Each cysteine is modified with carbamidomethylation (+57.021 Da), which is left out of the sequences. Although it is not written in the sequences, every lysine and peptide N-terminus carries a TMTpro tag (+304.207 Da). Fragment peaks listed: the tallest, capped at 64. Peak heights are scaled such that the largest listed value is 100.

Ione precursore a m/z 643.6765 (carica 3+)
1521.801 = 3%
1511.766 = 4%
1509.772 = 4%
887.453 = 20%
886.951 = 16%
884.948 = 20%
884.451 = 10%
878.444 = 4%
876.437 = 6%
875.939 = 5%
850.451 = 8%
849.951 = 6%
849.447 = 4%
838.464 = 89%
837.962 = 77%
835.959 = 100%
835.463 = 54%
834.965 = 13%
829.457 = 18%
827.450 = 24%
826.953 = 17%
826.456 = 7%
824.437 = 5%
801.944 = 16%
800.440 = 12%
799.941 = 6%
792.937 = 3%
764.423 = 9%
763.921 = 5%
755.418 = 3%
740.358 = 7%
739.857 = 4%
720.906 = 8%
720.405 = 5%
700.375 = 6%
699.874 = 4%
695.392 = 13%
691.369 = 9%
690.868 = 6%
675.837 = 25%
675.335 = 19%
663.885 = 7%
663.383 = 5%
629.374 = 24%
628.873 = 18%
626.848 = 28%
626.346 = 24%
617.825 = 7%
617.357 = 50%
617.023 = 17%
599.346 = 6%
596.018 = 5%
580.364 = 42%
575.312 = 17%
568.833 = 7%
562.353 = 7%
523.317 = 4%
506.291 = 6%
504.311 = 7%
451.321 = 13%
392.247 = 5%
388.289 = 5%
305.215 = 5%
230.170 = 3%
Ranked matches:
- SNS(+79.97)KEDEK | 0.99
PTMs: phosphorylation on S3
Calculated mass: 1928.0074 Da
Precursor error: +0.2 ppm
Backbone bonds with an ion: 7 of 7
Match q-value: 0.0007
Taxon: Plasmodium falciparum
Assignments: whole tag at 305.22 | b1 at 392.25 | y1 at 451.32 | b4-H3PO4^2 at 504.31 | b2 at 506.29 | y2-H2O at 562.35 | b5-H3PO4^2 at 568.83 | b3-H3PO4 at 575.31 | y2 at 580.36 | b5^2 at 617.83 | b6-H3PO4^2 at 626.35 | b6-H3PO4^2 13C at 626.85 | y5^2 at 628.87 | y5^2 13C at 629.37 | y6-H3PO4^2 at 663.38 | y6-H3PO4^2 13C at 663.89 | b6^2 at 675.34 | b6^2 13C at 675.84 | b7-H3PO4^2 at 690.87 | b7-H3PO4^2 13C at 691.37 | y3 at 695.39 | y7-H3PO4^2 at 720.41 | y7-H3PO4^2 13C at 720.91 | b7^2 at 739.86 | b7^2 13C at 740.36 | y4 at 824.44

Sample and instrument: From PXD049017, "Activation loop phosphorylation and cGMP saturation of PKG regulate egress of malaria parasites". The sample under study is from Plasmodium falciparum 3D7. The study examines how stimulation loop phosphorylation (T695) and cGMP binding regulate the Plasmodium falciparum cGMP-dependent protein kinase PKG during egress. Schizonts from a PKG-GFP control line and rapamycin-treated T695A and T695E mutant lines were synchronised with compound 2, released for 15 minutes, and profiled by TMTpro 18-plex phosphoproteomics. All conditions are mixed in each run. Sample conditions: strain: 3D7; material: schizonts; treatment: compound 2 for 2 h then washout for 15 min; extract: phosphopeptides (SMOAC TiO2 and Fe-NTA), high pH reversed-phase fraction; tmt mix: PKG-GFP control, pkg T695A and pkg T695E lines (rapamycin treated), 3 biological x 2 technical replicates; fraction: 4. Enzyme: trypsin. Instrument: Orbitrap Eclipse (fragmentation by CID).